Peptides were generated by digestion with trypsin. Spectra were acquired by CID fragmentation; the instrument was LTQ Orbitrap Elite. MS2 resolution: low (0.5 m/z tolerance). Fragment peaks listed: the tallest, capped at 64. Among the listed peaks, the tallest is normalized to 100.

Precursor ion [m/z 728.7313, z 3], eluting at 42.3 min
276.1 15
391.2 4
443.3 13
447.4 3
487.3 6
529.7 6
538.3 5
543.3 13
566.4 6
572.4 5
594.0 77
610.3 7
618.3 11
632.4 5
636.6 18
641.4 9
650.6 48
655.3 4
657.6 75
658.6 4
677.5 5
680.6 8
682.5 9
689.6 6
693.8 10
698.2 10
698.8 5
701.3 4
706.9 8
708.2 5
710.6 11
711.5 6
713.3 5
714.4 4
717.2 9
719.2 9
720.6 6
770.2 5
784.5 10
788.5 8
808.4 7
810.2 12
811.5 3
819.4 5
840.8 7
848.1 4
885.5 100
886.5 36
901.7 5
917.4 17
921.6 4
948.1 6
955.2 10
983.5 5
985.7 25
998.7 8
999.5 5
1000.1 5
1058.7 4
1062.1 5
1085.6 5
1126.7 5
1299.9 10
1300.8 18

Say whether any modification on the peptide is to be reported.
No modification to report.

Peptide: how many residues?
20 residues long.

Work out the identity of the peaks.
ion	m/z
y(2)+ +TR	276.1
y(3)+ +D	391.2
y(6)+ +AGV	618.3
y(8)+ +GI	788.5
y(9)+ +P	885.5
y(9)++	443.3
y(10)+ +I	998.7
y(11)+ +Q	1126.7
y(12)++ +H	632.4
y(15)++ +LEL	810.2
y(17)++ +DV	917.4
y(18)++ +H	985.7
y(18)+++	657.6
b(5)+	566.4
b(7)+ +LE	808.4
b(8)+ +L	921.6
b(9)+ +H	1058.7
b(10)++ +Q	594.0
b(11)+ +I	1299.9
b(11)++	650.6
b(12)++ +P	698.8
b(15)++ +GIA	819.4
b(16)++ +G	848.1
b(18)++ +VD	955.2
y(7)-H2O+	713.3
b(11)-H2O++	641.4
y(9)+ 13C	886.5

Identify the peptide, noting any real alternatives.
1) TLHDVLELHQIPGIAGVDTR - 0.99

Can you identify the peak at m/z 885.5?
Peak at m/z 885.5, assigned y(9)+: the last 9 residues (PGIAGVDTR), charge 1+.

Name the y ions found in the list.
y2, y3, y6, y8, y9, y10, y11, y12, y15, y17 and y18.

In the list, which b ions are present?
b5, b7, b8, b9, b10, b11, b12, b15, b16 and b18.

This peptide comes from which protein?
Carbamoyl phosphate synthase small chain (carA, P63729), residues 97 to 116.